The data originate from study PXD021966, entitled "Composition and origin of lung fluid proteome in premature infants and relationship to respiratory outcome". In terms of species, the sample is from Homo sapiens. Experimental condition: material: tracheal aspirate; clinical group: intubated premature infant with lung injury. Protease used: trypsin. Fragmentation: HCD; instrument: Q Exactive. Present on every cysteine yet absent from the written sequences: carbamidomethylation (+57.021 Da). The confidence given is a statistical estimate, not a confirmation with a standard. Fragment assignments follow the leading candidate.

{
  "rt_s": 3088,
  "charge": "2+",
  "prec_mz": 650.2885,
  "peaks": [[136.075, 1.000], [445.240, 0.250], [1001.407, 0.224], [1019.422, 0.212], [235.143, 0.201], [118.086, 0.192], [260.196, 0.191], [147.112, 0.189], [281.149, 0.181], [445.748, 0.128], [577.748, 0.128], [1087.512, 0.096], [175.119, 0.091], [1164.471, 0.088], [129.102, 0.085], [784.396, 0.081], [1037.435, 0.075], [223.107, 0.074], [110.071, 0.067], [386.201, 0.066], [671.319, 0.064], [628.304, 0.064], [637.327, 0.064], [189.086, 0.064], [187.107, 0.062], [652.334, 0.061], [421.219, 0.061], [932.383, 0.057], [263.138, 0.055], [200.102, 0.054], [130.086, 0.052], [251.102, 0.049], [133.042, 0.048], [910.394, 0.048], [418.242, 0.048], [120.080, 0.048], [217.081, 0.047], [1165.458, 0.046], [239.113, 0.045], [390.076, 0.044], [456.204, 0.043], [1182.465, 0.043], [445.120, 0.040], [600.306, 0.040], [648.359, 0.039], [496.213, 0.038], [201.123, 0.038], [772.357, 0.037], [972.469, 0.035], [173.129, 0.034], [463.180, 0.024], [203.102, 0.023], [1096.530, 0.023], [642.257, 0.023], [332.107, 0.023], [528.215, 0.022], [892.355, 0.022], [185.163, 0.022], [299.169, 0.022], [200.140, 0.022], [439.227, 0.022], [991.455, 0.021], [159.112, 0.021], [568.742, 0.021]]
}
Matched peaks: 110.071 [H immonium]; 118.086 [y1]; 133.042 [C(cam) immonium]; 136.075 [Y immonium]; 223.107 [internal SY-CO]; 235.143 [a2]; 251.102 [internal SY]; 263.138 [b2]; 281.149 [y2]; 528.215 [y4]; 628.304 [b5]; 772.357 [b7]; 932.383 [b8]; 1001.407 [b9-H2O]; 1019.422 [b9]; 1037.435 [y9]; 1164.471 [b10-H2O]; 1182.465 [b10]
Possible peptides:
1. VYDLHGSCSYV | 99%
Formula: C57H82N14O19S; Monoisotopic mass: 1298.5601 Da; Precursor mass error: +1.8 ppm; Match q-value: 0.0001; Peptide ends: one end was not made by the enzyme; Residues the ladder does not order: V1-Y2, D3-H5, G6-S7